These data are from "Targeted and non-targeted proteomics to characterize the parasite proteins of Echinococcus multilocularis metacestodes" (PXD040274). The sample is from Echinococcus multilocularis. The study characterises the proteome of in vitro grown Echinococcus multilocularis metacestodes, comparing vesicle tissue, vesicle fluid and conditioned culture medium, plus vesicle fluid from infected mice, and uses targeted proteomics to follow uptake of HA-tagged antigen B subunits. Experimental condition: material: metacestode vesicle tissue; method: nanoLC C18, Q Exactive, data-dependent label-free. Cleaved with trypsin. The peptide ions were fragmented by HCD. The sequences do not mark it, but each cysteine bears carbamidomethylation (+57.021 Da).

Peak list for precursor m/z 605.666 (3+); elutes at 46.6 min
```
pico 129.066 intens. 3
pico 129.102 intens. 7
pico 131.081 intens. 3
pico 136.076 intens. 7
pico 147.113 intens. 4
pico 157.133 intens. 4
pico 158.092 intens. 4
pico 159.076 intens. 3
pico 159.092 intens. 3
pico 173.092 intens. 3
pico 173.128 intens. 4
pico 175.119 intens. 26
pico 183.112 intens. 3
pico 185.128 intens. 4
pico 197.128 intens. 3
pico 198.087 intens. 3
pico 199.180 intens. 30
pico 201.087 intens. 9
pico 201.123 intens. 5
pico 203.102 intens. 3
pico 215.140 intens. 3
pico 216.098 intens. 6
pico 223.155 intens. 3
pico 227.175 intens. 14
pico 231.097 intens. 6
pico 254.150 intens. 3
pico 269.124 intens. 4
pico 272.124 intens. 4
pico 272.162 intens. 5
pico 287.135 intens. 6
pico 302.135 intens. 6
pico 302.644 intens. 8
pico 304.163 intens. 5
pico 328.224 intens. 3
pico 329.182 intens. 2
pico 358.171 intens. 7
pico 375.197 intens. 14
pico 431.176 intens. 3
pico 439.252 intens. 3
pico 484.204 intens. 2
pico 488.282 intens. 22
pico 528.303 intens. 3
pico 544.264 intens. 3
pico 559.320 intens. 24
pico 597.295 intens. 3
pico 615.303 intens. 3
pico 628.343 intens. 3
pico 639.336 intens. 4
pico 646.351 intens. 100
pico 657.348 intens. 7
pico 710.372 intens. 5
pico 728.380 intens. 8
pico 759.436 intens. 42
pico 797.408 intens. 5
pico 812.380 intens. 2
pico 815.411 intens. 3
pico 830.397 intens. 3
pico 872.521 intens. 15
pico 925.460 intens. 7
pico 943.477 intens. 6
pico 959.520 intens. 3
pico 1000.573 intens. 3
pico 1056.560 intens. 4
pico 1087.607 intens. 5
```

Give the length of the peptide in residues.
A total of 17 residues.

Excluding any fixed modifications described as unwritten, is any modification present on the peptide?
No, there is none to report.

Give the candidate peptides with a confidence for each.
LLTEAEASQLISAIAER
Confidence in the match: firm

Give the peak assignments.
y6 = 646.351; y7 = 759.436; a2 = 199.180; y1 = 175.119; y5 = 559.320; y4 = 488.282; y8 = 872.521; b2 = 227.175; y3 = 375.197; internal EA = 201.087; b7 = 728.380; b9-H2O = 925.460; y3-NH3 = 358.171; b6 = 657.348; b9 = 943.477; internal TE = 231.097; internal SQ = 216.098; y2-NH3 = 287.135; internal TEA = 302.135; b7-H2O = 710.372; y2 = 304.163; b8-H2O = 797.408; internal ISA = 272.162; y10 = 1087.607; internal IS = 201.123; b6-H2O = 639.336; internal IS-CO = 173.128; y1-NH3 = 158.092; internal AI-CO = 157.133; b10 = 1056.560; internal AI = 185.128; internal AEA = 272.124; b5 = 528.303; internal TEAE = 431.176; internal AS = 159.076; internal SQ-H2O = 198.087; internal LT = 215.140; y6-H2O = 628.343; b4-H2O = 439.252; internal ISA-H2O = 254.150; internal TE-CO = 203.102; internal IS-H2O = 183.112; y9 = 1000.573; internal AS-CO = 131.081; b8 = 815.411; internal EA-CO = 173.092; internal LT-H2O = 197.128; b3 = 328.224; internal SQL = 329.182

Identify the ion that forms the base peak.
m/z 646.351 = y6; the last 6 residues (SAIAER), charge 1+.